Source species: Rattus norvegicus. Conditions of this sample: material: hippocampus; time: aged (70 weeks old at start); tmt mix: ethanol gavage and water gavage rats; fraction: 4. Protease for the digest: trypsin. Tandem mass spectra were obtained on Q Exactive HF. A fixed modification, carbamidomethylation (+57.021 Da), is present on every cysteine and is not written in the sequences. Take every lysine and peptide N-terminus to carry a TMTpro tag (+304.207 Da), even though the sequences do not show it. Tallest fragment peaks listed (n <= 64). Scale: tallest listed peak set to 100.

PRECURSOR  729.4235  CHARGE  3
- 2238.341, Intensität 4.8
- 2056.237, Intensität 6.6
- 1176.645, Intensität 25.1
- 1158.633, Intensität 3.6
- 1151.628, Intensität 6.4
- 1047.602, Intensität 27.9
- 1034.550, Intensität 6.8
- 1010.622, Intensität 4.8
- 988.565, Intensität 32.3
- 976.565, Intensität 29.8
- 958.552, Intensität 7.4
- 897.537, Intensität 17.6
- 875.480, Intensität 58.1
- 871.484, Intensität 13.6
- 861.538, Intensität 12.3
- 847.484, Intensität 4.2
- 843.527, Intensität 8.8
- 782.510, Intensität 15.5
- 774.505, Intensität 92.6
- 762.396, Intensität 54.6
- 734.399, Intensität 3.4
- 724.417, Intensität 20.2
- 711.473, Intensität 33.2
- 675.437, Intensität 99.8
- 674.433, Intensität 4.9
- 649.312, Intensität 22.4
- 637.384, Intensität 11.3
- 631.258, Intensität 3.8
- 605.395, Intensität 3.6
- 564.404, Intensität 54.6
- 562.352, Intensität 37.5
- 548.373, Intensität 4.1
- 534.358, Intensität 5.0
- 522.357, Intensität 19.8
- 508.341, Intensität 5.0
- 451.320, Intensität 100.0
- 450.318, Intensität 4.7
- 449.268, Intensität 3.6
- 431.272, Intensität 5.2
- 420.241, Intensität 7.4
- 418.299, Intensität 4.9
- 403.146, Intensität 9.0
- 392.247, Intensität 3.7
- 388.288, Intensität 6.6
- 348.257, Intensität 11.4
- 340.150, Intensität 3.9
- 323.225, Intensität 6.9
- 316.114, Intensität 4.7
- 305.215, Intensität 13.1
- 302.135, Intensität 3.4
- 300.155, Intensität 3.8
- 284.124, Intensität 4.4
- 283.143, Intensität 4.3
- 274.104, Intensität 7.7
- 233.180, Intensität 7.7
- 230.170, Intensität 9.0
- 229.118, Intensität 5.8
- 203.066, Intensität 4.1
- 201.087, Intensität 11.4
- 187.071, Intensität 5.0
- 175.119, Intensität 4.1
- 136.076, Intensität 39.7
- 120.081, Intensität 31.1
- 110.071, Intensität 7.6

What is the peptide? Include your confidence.
SGILVSDAELDAFLK [99%]

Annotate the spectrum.
| m/z | ion |
|---|---|
| 451.320 | y1 |
| 564.404 | y2 |
| 711.473 | y3 |
| 782.510 | y4 |
| 897.537 | y5 |
| 1010.622 | y6 |
| 392.247 | b1 |
| 449.268 | b2 |
| 562.352 | b3 |
| 675.437 | b4 |
| 774.505 | b5 |
| 861.538 | b6 |
| 976.565 | b7 |
| 1047.602 | b8 |
| 1176.645 | b9 |
| 843.527 | b6-H2O |
| 958.552 | b7-H2O |
| 1158.633 | b9-H2O |
| 534.358 | a3 |
| 187.071 | internal DA |
| 201.087 | internal AE |
| 203.066 | internal SD |
| 229.118 | internal LD |
| 274.104 | internal SDA |
| 284.124 | internal VSD-H2O |
| 300.155 | internal LDA |
| 302.135 | internal VSD |
| 316.114 | internal DAE |
| 403.146 | internal SDAE |
| 120.081 | immonium F |
| 305.215 | tag ion |

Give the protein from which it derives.
Zinc finger FYVE domain-containing protein 16 (Zfyve16, D4ADF6), residues 531 to 545.

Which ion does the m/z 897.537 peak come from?
m/z 897.537 = y5; the last 5 residues (DAFLK), charge 1+.

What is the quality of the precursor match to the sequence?
Referenced to the computed m/z of 729.4237, the error is -0.2 ppm.